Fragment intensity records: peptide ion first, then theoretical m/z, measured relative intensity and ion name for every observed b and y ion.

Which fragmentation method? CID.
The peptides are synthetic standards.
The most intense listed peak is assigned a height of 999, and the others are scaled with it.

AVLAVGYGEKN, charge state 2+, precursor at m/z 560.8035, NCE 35
[
[171.113, 41] "b2"
[261.156, 102] "y2"
[284.197, 133] "b3"
[334.156, 10] "y6 2+"
[355.234, 265] "b4"
[383.690, 51] "y7 2+"
[390.198, 61] "y3"
[419.209, 41] "y8 2+"
[447.220, 204] "y4"
[454.302, 398] "b5"
[475.751, 357] "y9 2+"
[494.777, 82] "b10 2+"
[511.324, 306] "b6"
[525.285, 143] "y10 2+"
[610.283, 204] "y5"
[667.305, 999] "y6"
[674.387, 265] "b7"
[731.409, 102] "b8"
[766.373, 581] "y7"
[837.410, 245] "y8"
[860.451, 275] "b9"
[950.494, 214] "y9"
[988.546, 601] "b10"
]

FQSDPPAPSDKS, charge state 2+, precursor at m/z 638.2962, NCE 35
[
[234.145, 40] "y2"
[276.134, 230] "b2"
[349.172, 30] "y3"
[363.166, 20] "b3"
[399.703, 10] "y8 2+"
[436.204, 30] "y4"
[478.193, 370] "b4"
[500.733, 20] "y10 2+"
[533.257, 819] "y5"
[564.762, 20] "y11 2+"
[575.246, 759] "b5"
[585.775, 160] "b11 2+"
[604.294, 80] "y6"
[672.299, 30] "b6"
[701.346, 999] "y7"
[743.336, 709] "b7"
[798.399, 949] "y8"
[840.389, 50] "b8"
[913.426, 50] "y9"
[927.421, 50] "b9"
[1000.458, 340] "y10"
[1042.448, 170] "b10"
]

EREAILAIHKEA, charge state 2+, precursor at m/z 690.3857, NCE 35
[
[219.098, 10] "y2"
[286.151, 30] "b2"
[347.193, 150] "y3"
[356.703, 20] "b6 2+"
[391.232, 20] "y7 2+"
[392.222, 20] "b7 2+"
[415.194, 30] "b3"
[448.764, 20] "b8 2+"
[484.251, 200] "y4"
[486.231, 20] "b4"
[517.293, 180] "b9 2+"
[547.814, 30] "y10 2+"
[581.341, 969] "b10 2+"
[597.336, 90] "y5"
[599.315, 80] "b5"
[625.864, 180] "y11 2+"
[645.862, 999] "b11 2+"
[668.373, 90] "y6"
[712.399, 70] "b6"
[781.457, 40] "y7"
[783.436, 160] "b7"
[894.541, 30] "y8"
[896.520, 559] "b8"
[965.578, 20] "y9"
[1033.579, 350] "b9"
[1094.620, 20] "y10"
[1161.674, 20] "b10"
]

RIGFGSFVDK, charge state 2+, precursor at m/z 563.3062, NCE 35
[
[262.140, 490] "y2"
[270.192, 30] "b2"
[327.214, 30] "b3"
[361.208, 150] "y3"
[383.206, 30] "b7 2+"
[400.203, 20] "y7 2+"
[428.714, 20] "y8 2+"
[432.740, 30] "b8 2+"
[474.282, 70] "b4"
[485.256, 20] "y9 2+"
[490.253, 40] "b9 2+"
[508.277, 80] "y4"
[531.304, 120] "b5"
[595.309, 40] "y5"
[618.336, 200] "b6"
[652.330, 60] "y6"
[765.404, 529] "b7"
[799.398, 20] "y7"
[856.420, 60] "y8"
[864.473, 999] "b8"
[969.504, 60] "y9"
[979.500, 969] "b9"
]

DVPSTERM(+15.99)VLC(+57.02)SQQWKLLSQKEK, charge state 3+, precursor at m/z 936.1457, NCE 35
[
[404.250, 77] "y3"
[532.309, 154] "y4"
[572.787, 77] "b10 2+"
[619.341, 538] "y5"
[644.375, 77] "y10 2+"
[652.802, 154] "b11 2+"
[708.404, 77] "y11 2+"
[732.425, 538] "y6"
[751.920, 231] "y12 2+"
[760.348, 154] "b13 2+"
[785.379, 154] "b7"
[824.377, 231] "b14 2+"
[831.935, 307] "y13 2+"
[845.509, 999] "y7"
[888.477, 231] "y14 2+"
[917.417, 615] "b15 2+"
[973.604, 461] "y8"
[981.464, 77] "b16 2+"
[1031.483, 307] "b9"
[1038.006, 538] "b17 2+"
[1089.580, 307] "y17 2+"
[1094.548, 538] "b18 2+"
[1138.064, 154] "b19 2+"
[1144.567, 461] "b10"
[1159.683, 538] "y9"
[1202.093, 307] "b20 2+"
[1248.141, 77] "y20 2+"
[1266.141, 615] "b21 2+"
[1287.742, 231] "y10"
[1296.667, 692] "y21 2+"
[1304.597, 154] "b11"
[1330.662, 231] "b22 2+"
[1391.629, 77] "b12"
[1519.688, 154] "b13"
[1647.746, 154] "b14"
]

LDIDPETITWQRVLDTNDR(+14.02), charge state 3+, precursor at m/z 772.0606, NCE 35
[
[229.118, 20] "b2"
[342.202, 20] "b3"
[457.229, 110] "b4"
[501.770, 10] "y8 2+"
[519.252, 50] "y4"
[634.279, 30] "y5"
[658.839, 60] "y10 2+"
[683.325, 20] "b6"
[709.363, 180] "y11 2+"
[734.875, 20] "b12 2+"
[747.363, 30] "y6"
[765.905, 10] "y12 2+"
[784.372, 10] "b7"
[816.429, 60] "y13 2+"
[840.951, 10] "b14 2+"
[880.950, 30] "y14 2+"
[897.456, 30] "b8"
[898.465, 30] "b15 2+"
[929.476, 999] "y15 2+"
[986.990, 450] "y16 2+"
[1043.532, 360] "y17 2+"
[1101.045, 90] "y18 2+"
]

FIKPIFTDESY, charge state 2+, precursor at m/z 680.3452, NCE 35
[
[261.160, 150] "b2"
[269.113, 340] "y2"
[389.255, 150] "b3"
[398.156, 50] "y3"
[481.771, 90] "b8 2+"
[486.307, 80] "b4"
[513.183, 110] "y4"
[546.292, 180] "b9 2+"
[550.269, 20] "y9 2+"
[589.808, 579] "b10 2+"
[599.392, 509] "b5"
[606.811, 20] "y10 2+"
[614.230, 250] "y5"
[746.460, 430] "b6"
[761.299, 410] "y6"
[847.508, 370] "b7"
[874.383, 10] "y7"
[962.535, 220] "b8"
[971.436, 999] "y8"
[1091.577, 599] "b9"
[1099.531, 500] "y9"
[1178.609, 330] "b10"
]

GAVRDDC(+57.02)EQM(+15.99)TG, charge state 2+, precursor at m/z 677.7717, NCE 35
[
[324.122, 93] "y3"
[384.235, 103] "b4"
[452.181, 82] "y4"
[499.262, 41] "b5"
[516.214, 41] "b9 2+"
[564.208, 51] "y9 2+"
[581.224, 340] "y5"
[589.732, 598] "b10 2+"
[613.742, 31] "y10 2+"
[614.289, 155] "b6"
[640.256, 999] "b11 2+"
[741.254, 72] "y6"
[774.320, 155] "b7"
[856.281, 31] "y7"
[903.362, 268] "b8"
[971.308, 82] "y8"
[1031.421, 453] "b9"
[1127.409, 21] "y9"
[1178.457, 155] "b10"
]

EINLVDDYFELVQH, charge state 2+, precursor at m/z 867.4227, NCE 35
[
[284.135, 30] "y2"
[357.177, 80] "b3"
[383.204, 160] "y3"
[470.261, 120] "b4"
[496.288, 160] "y4"
[525.748, 10] "y8 2+"
[569.329, 150] "b5"
[625.330, 180] "y5"
[684.356, 30] "b6"
[689.338, 20] "y11 2+"
[746.359, 140] "y12 2+"
[772.399, 260] "y6"
[799.383, 40] "b7"
[802.901, 20] "y13 2+"
[935.462, 120] "y7"
[962.447, 70] "b8"
[1050.489, 150] "y8"
[1109.515, 70] "b9"
[1165.516, 999] "y9"
[1238.558, 80] "b10"
[1264.584, 460] "y10"
[1351.642, 100] "b11"
[1377.668, 60] "y11"
[1450.710, 60] "b12"
[1491.711, 50] "y12"
]

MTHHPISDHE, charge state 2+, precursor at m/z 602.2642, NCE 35
[
[285.119, 130] "y2"
[370.154, 210] "b3"
[400.146, 50] "y3"
[402.695, 20] "b7 2+"
[417.691, 120] "y7 2+"
[460.208, 10] "b8 2+"
[486.220, 529] "y8 2+"
[487.178, 619] "y4"
[507.213, 490] "b4"
[528.738, 320] "b9 2+"
[536.744, 110] "y9 2+"
[697.315, 999] "y6"
[717.350, 120] "b6"
[804.382, 40] "b7"
[834.374, 410] "y7"
[919.409, 220] "b8"
[971.433, 30] "y8"
[1056.468, 10] "b9"
[1072.481, 20] "y9"
]

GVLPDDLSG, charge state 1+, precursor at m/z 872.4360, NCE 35
[
[482.261, 10] "b5"
[597.288, 50] "b6"
[603.262, 999] "y6"
[710.372, 450] "b7"
[716.346, 310] "y7"
[797.404, 330] "b8"
[815.415, 10] "y8"
]

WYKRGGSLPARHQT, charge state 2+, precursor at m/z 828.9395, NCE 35
[
[248.124, 30] "y2"
[350.150, 45] "b2"
[385.183, 119] "y3"
[478.245, 30] "b3"
[541.284, 60] "y4"
[558.801, 30] "b10 2+"
[590.321, 134] "y11 2+"
[612.321, 30] "y5"
[634.346, 239] "b4"
[636.852, 477] "b11 2+"
[654.368, 134] "y12 2+"
[691.367, 164] "b5"
[705.381, 432] "b12 2+"
[709.374, 403] "y6"
[735.900, 60] "y13 2+"
[748.389, 149] "b6"
[769.410, 999] "b13 2+"
[822.458, 75] "y7"
[835.421, 15] "b7"
[909.490, 45] "y8"
[948.505, 268] "b8"
[966.512, 89] "y9"
[1023.533, 790] "y10"
[1045.558, 30] "b9"
[1116.595, 104] "b10"
[1179.634, 30] "y11"
[1272.696, 164] "b11"
]

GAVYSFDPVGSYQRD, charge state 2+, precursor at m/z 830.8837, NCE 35
[
[290.146, 60] "y2"
[391.198, 80] "b4"
[412.698, 779] "y7 2+"
[418.204, 60] "y3"
[461.225, 20] "y8 2+"
[478.230, 100] "b5"
[581.268, 280] "y4"
[592.273, 20] "y10 2+"
[625.298, 140] "b6"
[635.789, 60] "y11 2+"
[668.300, 180] "y5"
[717.320, 739] "y12 2+"
[725.321, 559] "y6"
[740.325, 380] "b7"
[764.365, 939] "b14 2+"
[766.854, 240] "y13 2+"
[802.373, 180] "y14 2+"
[921.442, 999] "y8"
[936.446, 340] "b9"
[993.468, 140] "b10"
[1036.469, 679] "y9"
[1080.500, 160] "b11"
[1183.538, 300] "y10"
[1243.563, 60] "b12"
[1270.570, 400] "y11"
[1371.622, 80] "b13"
[1433.633, 80] "y12"
]